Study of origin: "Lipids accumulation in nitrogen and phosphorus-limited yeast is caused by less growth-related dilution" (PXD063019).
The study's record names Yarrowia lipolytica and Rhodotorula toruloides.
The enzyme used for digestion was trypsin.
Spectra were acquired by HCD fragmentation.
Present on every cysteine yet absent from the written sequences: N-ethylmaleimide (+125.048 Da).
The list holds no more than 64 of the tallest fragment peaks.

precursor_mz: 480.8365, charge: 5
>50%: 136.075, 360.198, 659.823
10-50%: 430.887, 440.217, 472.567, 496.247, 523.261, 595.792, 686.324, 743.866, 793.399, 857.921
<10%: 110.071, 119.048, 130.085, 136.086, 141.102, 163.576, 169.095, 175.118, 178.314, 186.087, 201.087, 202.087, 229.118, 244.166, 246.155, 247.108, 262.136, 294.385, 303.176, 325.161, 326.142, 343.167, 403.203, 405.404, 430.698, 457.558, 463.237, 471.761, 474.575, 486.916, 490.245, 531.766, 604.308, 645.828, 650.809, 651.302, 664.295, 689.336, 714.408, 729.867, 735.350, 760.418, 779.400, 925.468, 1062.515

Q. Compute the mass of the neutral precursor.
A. 2399.146 Da, from (m/z − 1.00728) × 5.

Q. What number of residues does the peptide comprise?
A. It contains 20 residues.

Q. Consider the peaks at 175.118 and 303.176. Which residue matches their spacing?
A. Difference 128.058, in line with glutamine (Q) (residue mass 128.059).

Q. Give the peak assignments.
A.
- 110.071: Imm-H
- 136.075: Imm-Y
- 141.102: int PA-CO
- 169.095: int PA
- 175.118: y(1)
- 186.087: int GQ
- 229.118: int VE
- 262.136: y(4)++
- 303.176: y(2)
- 360.198: y(3)
- 440.217: b(11)+++
- 463.237: b(8)++
- 472.567: b(12)+++
- 490.245: b(4)
- 496.247: b(13)+++
- 523.261: y(4)
- 531.766: b(9)++
- 595.792: b(10)++
- 651.302: b(11)-NH3++
- 659.823: b(11)++
- 686.324: y(5)
- 689.336: b(6)
- 735.350: b(13)-NH3++
- 743.866: b(13)++
- 793.399: b(14)++
- 857.921: b(15)++
- 925.468: b(8)
- 1062.515: b(9)

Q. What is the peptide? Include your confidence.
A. FRADAQHVHQQPAVEYYGQR - high, 99%